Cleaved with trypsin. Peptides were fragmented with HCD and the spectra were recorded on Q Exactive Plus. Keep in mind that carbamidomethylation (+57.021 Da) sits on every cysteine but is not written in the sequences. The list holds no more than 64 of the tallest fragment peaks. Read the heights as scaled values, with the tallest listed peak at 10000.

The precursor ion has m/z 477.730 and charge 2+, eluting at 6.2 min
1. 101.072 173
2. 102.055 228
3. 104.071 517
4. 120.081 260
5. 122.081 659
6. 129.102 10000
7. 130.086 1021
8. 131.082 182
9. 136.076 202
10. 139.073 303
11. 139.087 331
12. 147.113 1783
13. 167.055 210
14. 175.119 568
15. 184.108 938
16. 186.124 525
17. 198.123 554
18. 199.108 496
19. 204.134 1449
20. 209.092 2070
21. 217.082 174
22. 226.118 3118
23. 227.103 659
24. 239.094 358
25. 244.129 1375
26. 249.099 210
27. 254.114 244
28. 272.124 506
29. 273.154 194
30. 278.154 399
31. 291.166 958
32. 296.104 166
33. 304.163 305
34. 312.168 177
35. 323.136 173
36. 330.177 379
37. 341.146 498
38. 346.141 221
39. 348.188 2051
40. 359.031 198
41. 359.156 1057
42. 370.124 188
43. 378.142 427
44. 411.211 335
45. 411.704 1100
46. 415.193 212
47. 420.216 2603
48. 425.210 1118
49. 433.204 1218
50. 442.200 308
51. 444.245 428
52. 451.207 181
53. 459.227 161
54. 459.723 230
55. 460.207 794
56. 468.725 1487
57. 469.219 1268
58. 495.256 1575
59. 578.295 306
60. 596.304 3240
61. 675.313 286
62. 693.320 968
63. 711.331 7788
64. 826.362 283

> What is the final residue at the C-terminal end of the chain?
The residue is lysine (K).

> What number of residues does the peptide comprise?
A total of 9 residues.

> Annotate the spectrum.
y1-H2O (129.10), y7 (711.33), y6 (596.30), b2-H2O (226.12), y8(2+) (420.22), y4 (348.19), y1 (147.11), y5 (495.26), precursor-H2O(2+) (468.73), y2 (204.13), b2 (244.13), precursor-NH3(2+) (469.22), y8-NH3(2+) (411.70), b3 (359.16), y1-NH3 (130.09), y7-H2O (693.32), y3 (291.17), b4 (460.21), b2-NH3 (227.10), y2-H2O (186.12), b3-H2O (341.15), y4-H2O (330.18), y8-H2O(2+) (411.21), y6-H2O (578.30), immonium F (120.08), y3-H2O (273.15), int. DT (217.08)

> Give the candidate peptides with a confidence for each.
{"DKDTFGSGK": 0.99}

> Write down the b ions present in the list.
b2, b3 and b4.